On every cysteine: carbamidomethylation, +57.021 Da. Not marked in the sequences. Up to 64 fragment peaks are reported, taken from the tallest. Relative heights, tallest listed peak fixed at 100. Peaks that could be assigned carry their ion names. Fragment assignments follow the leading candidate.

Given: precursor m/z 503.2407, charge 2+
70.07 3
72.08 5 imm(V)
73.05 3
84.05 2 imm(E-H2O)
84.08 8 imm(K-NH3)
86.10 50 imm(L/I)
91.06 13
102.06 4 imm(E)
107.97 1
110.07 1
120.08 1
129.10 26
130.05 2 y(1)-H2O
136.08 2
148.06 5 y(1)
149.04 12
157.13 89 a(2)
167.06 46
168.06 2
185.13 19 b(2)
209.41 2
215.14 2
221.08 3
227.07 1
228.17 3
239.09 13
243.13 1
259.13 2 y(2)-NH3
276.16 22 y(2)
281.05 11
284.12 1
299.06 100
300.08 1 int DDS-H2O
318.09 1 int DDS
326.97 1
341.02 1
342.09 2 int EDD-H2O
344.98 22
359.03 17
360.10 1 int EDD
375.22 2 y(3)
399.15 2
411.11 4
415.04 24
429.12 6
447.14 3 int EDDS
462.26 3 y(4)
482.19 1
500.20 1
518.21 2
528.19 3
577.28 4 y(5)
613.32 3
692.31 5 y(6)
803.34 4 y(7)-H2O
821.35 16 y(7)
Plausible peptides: {"AIEDDSVKE": 0.99}
Modified residues: none | Formula: C41H68N10O19 | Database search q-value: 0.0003 | Species: Homo sapiens | Stretches of unproven order: A1-I2

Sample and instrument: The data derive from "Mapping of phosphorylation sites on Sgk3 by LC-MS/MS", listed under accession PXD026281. The sample under study is from Homo sapiens. The sample: strain: HEK 293T cells (expression host); material: purified recombinant Sgk3 protein; extract: GluC digest. Proteolysis: Glu-C. Mass spectrometer used: Q Exactive. Multiply charged fragments may be listed at their singly charged m/z, since the data were charge-deconvoluted.